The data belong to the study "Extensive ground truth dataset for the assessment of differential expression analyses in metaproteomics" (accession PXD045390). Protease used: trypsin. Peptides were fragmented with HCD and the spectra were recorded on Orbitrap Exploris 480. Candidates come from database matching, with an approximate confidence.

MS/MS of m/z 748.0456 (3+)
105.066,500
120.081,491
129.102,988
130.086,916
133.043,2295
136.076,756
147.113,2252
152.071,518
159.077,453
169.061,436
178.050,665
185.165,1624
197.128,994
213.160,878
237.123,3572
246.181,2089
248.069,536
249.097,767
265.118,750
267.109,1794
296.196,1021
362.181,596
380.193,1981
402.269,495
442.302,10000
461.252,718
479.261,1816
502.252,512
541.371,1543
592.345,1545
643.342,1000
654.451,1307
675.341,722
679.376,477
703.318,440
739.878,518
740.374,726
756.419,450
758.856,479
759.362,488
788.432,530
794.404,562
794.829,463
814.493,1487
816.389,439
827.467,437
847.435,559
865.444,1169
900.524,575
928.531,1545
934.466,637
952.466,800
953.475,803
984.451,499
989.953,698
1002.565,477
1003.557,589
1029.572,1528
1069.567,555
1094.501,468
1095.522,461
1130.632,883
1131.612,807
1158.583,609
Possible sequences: {"EHLVISN[Deamidated]ASC[Carbamidomethyl]TTNC[Carbamidomethyl]LVPVVK": 0.99}
Monoisotopic mass: 2241.1133 Da
Precursor mass error: +0.7 ppm
Matched intensity: 69%
Bonds covered: 17 of 19
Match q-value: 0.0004
Precursor neutral mass: 2241.115 Da
Explained peaks:
- y1-H2O, 129.10
- y1-NH3, 130.09
- Imm-C(cam), 133.04
- y1, 147.11
- internal AS, 159.08
- internal LV-CO, 185.17
- internal VP, 197.13
- internal LV, 213.16
- y2, 246.18
- internal SC[Carbamidomethyl], 248.07
- b2-H2O, 249.10
- b2, 267.11
- internal VPV, 296.20
- b3-H2O, 362.18
- b3, 380.19
- y4, 442.30
- b4-H2O, 461.25
- b4, 479.26
- y5, 541.37
- b5, 592.35
- y6, 654.45
- b6, 679.38
- b7, 794.40
- y7, 814.49
- b8-H2O, 847.44
- b8, 865.44
- y8, 928.53
- b9-H2O, 934.47
- b9, 952.47
- b9+i, 953.48
- y9, 1029.57
- b10-H2O, 1094.50
- y10, 1130.63